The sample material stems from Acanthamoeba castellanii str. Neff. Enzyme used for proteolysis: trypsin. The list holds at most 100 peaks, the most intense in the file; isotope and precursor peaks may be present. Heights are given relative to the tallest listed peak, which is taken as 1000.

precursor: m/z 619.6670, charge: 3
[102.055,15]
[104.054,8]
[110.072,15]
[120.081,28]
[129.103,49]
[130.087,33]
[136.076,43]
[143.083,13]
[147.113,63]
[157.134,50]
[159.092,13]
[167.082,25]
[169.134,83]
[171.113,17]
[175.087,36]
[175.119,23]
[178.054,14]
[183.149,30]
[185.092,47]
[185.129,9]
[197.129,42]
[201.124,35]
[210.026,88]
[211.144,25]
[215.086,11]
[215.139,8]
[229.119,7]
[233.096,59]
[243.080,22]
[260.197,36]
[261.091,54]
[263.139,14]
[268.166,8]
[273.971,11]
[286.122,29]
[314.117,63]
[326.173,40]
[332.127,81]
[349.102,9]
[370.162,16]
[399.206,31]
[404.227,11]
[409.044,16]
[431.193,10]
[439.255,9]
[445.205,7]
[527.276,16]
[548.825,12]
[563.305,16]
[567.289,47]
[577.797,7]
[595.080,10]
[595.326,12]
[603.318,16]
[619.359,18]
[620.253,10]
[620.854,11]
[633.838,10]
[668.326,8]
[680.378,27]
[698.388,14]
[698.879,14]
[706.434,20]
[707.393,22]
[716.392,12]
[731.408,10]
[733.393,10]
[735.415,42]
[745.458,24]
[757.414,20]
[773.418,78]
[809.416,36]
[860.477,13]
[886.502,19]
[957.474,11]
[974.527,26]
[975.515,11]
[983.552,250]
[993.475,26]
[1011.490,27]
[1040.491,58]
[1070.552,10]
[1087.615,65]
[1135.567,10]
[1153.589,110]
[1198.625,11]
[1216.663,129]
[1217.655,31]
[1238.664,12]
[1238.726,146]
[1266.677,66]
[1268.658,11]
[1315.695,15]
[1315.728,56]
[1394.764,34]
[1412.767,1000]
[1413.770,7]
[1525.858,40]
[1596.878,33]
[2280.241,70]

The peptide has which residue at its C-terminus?
K, lysine.

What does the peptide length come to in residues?
Number of residues: 16.

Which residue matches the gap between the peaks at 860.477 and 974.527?
A gap of 114.050 fits asparagine (N), residue mass 114.043.

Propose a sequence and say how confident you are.
EMAIPVELNDRESLLK
Match confidence: 0.99
Could also be: none found

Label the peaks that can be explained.
102.06 a1, 104.05 imm M, 129.10 y1-H2O, 130.09 y1-NH3, 147.11 y1, 157.13 int AI-CO, 169.13 int PV-CO, 183.15 int IP-CO, 185.13 int AI, 197.13 int PV, 201.12 int SL, 211.14 int IP, 229.12 int VE, 233.10 a2, 243.08 b2-H2O, 260.20 y2, 261.09 b2, 314.12 b3-H2O, 326.17 int PVE, 332.13 b3, 439.26 int IPVE, 668.33 int PVELND, 745.46 y6, 860.48 y7, 974.53 y8, 1087.62 y9, 1216.66 y10, 1217.66 y10 M+1, 1315.73 y11, 1394.76 y12-H2O, 1412.77 y12, 1413.77 y12 M+1, 1525.86 y13
Probable co-eluting peptide: AALPLGLEAVER [z=2] - 143.08 b2, 175.12 y1, 716.39 y6, 773.42 y7, 886.50 y8, 983.55 y9